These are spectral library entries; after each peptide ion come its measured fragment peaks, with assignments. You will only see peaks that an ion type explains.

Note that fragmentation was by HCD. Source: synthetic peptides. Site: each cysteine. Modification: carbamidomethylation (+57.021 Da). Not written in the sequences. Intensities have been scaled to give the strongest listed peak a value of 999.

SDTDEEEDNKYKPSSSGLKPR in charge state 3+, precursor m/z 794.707
- 1454.586=156 b(12)
- 1326.501=219 b(11)
- 1163.436=46 b(10)
- 1090.530=159 y(19)(2+)
- 1040.003=193 y(18)(2+)
- 982.490=230 y(17)(2+)
- 973.486=31 y(17)-H2O(2+)
- 928.522=899 y(9)
- 921.293=48 b(8)
- 917.969=340 y(16)(2+)
- 906.873=30 b(16)(2+)
- 853.447=320 y(15)(2+)
- 844.939=35 y(15)-NH3(2+)
- 831.469=73 y(8)
- 806.272=53 b(7)
- 788.925=139 y(14)(2+)
- 788.705=999 p-H2O(3+)
- 788.255=32 b(7)-H2O
- 776.827=56 b(13)(2+)+i
- 776.325=54 b(13)(2+)
- 765.695=140 y(20)(3+)
- 744.435=73 y(7)
- 731.413=184 y(13)(2+)
- 727.797=227 b(12)(2+)
- 727.355=813 y(19)(3+)
- 719.299=66 b(12)-H2O(2+)+i
- 718.794=45 b(12)-H2O(2+)
- 693.669=108 y(18)(3+)
- 677.228=88 b(6)
- 674.389=41 y(12)(2+)
- 659.214=50 b(6)-H2O
- 657.404=60 y(6)
- 610.343=98 y(11)(2+)
- 570.375=63 y(5)
- 548.182=108 b(5)
- 530.172=54 b(5)-H2O
- 528.812=161 y(10)(2+)
- 464.764=651 y(9)(2+)
- 419.141=111 b(4)
- 401.127=62 b(4)-H2O
- 346.125=35 internal TDE
- 304.115=90 b(3)
- 292.166=37 internal KY
- 272.171=50 y(2)
- 217.082=33 internal DT
- 203.066=154 b(2)
- 175.071=56 a(2)
Probability: 99%